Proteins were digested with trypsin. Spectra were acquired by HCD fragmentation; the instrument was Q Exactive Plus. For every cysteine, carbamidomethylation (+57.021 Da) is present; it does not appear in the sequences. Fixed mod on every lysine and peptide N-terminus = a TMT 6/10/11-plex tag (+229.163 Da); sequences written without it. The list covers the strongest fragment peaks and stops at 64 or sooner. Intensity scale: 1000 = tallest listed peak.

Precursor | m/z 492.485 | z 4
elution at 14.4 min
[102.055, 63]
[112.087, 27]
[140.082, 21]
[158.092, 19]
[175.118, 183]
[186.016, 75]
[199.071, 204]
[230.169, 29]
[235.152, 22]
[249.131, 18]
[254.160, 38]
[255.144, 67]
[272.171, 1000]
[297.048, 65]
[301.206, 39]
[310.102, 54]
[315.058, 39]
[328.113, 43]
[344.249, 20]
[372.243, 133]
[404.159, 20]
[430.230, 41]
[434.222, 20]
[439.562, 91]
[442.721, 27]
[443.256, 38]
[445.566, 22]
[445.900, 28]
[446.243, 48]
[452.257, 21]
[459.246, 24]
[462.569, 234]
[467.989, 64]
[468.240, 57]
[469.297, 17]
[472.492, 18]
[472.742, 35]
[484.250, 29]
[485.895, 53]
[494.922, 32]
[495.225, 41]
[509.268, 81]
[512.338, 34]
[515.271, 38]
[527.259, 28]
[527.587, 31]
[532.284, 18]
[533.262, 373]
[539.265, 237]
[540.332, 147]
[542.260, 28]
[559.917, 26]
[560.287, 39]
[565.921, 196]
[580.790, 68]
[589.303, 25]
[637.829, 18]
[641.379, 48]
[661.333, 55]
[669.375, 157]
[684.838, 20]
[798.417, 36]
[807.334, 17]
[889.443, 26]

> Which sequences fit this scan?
{"SENTLDRDRS[Phospho]PDPR": "99%"}

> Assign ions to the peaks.
175.118	y1 +R
272.171	y2 +P
484.250	y4 +PD
446.243	b2 +SE
560.287	b3 +N
661.333	b4 +T
889.443	b6 +LD
580.790	b8²⁺ +RD
439.562	b9³⁺ +R
495.225	b10³⁺ +S[Phospho]
565.921	b12³⁺ +PD
158.092	y1-NH3
254.160	y2-H2O
255.144	y2-NH3
467.989	precursor-H3PO4⁴⁺
102.055	E immonium
112.087	R-NH3 immonium
230.169	whole tag
468.240	precursor-H3PO4⁴⁺+i

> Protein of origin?
Tight junction protein ZO-2a isoform X1 (tjp2a, A0A8M3B637), residues 282 to 295.

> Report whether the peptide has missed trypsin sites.
Yes, 2; the enzyme did not cut after R7 and R9.

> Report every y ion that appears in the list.
y1, y2 and y4.